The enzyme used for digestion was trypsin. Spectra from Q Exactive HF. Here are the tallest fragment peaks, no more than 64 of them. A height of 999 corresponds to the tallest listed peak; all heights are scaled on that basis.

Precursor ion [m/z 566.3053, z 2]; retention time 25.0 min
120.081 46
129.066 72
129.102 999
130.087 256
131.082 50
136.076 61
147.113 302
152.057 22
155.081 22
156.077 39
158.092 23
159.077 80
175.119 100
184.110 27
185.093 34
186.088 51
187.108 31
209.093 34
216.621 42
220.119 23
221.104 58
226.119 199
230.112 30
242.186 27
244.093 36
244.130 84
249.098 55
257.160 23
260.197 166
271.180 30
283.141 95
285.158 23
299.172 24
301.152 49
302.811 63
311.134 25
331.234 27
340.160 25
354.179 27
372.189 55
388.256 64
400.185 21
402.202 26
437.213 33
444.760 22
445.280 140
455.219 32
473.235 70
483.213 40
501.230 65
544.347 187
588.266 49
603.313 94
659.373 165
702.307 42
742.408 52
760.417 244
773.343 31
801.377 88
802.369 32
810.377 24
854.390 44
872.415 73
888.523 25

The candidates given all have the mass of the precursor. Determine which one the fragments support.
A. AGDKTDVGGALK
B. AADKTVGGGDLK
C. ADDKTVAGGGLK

Option A.

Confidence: 0.99
Ion assignments:
129.07,b2
129.10,y1-H2O
130.09,y1-NH3
147.11,y1
186.09,int(GGA)
242.19,y2-H2O
244.09,b3
244.13,int(DK)
260.20,y2
285.16,int(VGGA)
299.17,int(GGAL)
301.15,int(GDK)
331.23,y3
354.18,b4-H2O
372.19,b4
388.26,y4
402.20,int(GDKT)
444.76,y9^2
445.28,y5
455.22,b5-H2O
473.24,b5
544.35,y6
588.27,b6
659.37,y7
742.41,y8-H2O
760.42,y8
801.38,b9
854.39,b10-H2O
872.42,b10
888.52,y9